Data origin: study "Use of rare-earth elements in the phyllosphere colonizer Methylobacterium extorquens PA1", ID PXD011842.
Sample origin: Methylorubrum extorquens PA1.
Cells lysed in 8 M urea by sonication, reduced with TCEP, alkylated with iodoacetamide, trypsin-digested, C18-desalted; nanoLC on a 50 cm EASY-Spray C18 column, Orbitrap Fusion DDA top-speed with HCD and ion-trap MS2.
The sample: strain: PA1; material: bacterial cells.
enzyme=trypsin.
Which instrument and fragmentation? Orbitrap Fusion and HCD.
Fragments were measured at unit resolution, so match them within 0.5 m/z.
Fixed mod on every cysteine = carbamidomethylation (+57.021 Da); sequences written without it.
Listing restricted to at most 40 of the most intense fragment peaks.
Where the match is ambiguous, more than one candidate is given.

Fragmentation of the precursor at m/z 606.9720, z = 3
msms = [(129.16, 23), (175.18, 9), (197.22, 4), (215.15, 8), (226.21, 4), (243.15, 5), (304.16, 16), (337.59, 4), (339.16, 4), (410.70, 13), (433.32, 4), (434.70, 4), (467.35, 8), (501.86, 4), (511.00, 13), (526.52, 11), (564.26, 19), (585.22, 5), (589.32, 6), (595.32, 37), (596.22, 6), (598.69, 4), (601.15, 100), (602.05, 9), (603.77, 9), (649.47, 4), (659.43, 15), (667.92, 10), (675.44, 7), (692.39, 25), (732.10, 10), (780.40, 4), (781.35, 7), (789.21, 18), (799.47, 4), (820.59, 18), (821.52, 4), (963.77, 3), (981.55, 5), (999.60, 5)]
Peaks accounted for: 175.18: y1 +R | 304.16: y2 +E | 433.32: y3 +E | 564.26: y4 +M | 692.39: y5 +Q | 820.59: y6 +K | 410.70: y6++ | 511.00: y8++ +SI | 603.77: y10++ +AD | 667.92: y11++ +Q | 732.10: y12++ +K | 789.21: y13++ +N | 526.52: y13+++ | 243.15: b2 +EL | 799.47: b7 | 999.60: b9 +SI | 501.86: y8-H2O++ | 339.16: b3-H2O | 595.32: b5-H2O | 781.35: b7-H2O | 434.70: b8-H2O++ | 981.55: b9-H2O | 215.15: a2 | 601.15: precursor-H2O+++ | 596.22: b5-H2O 13C | 821.52: y6 13C
Rank 1: ELNKQADSIKQMEER
Conf.: 99%
Modifications: none | Molecular formula: C74H127N23O28S | Calculated monoisotopic mass: 1817.8942 Da | Precursor error: +0.0 ppm | Explained intensity: 79% | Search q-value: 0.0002 | Order taken from the database: E1-L2, A6-D7, S8-I9